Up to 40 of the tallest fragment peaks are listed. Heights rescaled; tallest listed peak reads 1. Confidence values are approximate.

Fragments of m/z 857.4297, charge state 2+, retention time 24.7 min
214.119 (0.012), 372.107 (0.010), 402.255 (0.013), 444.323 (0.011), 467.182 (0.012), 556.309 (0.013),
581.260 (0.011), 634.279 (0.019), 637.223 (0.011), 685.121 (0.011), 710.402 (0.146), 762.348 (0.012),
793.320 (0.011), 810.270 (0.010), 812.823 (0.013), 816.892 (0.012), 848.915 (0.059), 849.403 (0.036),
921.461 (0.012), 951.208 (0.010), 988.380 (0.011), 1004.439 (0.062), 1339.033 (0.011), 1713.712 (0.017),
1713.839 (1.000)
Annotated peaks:
710.402 y7
1004.439 b11
581.260 b7-NH3
848.915 prec-NH3 2+
1713.839 prec
Suggested sequence: QGGQGGLFGSDPGAGRPR
Reliability: 60%

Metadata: Source organism: Caulobacter vibrioides NA1000. Recorded for this sample: strain: NA1000; material: whole cells. The peptides come from proteins digested with trypsin. The experiment used timsTOF Pro as its mass spectrometer.